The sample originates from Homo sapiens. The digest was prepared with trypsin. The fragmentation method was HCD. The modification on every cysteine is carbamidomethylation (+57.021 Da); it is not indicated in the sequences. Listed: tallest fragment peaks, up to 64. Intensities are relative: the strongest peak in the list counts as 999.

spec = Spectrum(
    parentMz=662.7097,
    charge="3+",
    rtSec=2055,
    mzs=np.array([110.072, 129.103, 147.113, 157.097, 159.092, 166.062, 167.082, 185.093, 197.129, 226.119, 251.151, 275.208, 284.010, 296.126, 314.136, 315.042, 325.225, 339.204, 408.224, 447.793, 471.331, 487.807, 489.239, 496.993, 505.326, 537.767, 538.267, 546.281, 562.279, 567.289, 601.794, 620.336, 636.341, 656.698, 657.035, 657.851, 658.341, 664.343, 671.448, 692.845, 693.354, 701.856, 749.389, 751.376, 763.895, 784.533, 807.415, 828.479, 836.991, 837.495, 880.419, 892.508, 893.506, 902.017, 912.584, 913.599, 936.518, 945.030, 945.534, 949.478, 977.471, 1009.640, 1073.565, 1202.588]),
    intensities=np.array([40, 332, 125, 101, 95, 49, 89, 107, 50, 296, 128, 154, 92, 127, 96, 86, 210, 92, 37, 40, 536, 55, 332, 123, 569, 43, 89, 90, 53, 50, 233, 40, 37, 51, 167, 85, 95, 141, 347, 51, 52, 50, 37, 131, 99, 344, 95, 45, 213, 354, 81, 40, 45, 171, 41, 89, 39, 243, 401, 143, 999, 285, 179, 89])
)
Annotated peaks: 147.113 is y1 +K, 275.208 is y2 +K, 471.331 is y4 +PV, 671.448 is y6 +SI, 784.533 is y7 +I, 912.584 is y8 +Q, 1009.640 is y9 +P, 505.326 is y9^2+, 836.991 is y15^2+, 945.030 is y17^2+ +SE, 185.093 is b2 +PS, 314.136 is b3 +E, 567.289 is b5 +PR, 664.343 is b6 +P, 751.376 is b7 +S, 977.471 is b9 +PE, 489.239 is b9^2+, 537.767 is b10^2+ +P, 1202.588 is b11 +Q, 601.794 is b11^2+, 658.341 is b12^2+ +I, 701.856 is b13^2+ +S, 129.103 is y1-H2O, 447.793 is y8-H2O^2+, 828.479 is y15-NH3^2+, 892.508 is y16-H2O^2+, 936.518 is y17-NH3^2+, 167.082 is b2-H2O, 296.126 is b3-H2O, 692.845 is b13-H2O^2+, 749.389 is b14-H2O^2+, 157.097 is a2, 949.478 is a9, 656.698 is precursor-H2O^3+, 657.035 is precursor-NH3^3+, 197.129 is int. PV, 226.119 is int. PQ, 325.225 is int. PVK, 339.204 is int. PQI, 837.495 is y15^2+ iso1, 945.534 is y17^2+ iso1
Potential peptides:
* PSEPRPSPEPQISIPVKK [high, 99%]
Formula: C89H148N24O27
Calculated monoisotopic mass: 1985.0946 Da
Precursor mass error: +6.4 ppm
Cleavages seen: 14 of 17
From protein: Pyruvate dehydrogenase protein X component, mitochondrial (PDHX, O00330)
Taxon: Homo sapiens
Residues whose order the peaks leave open: P4-R5, P8-E9, P15-V16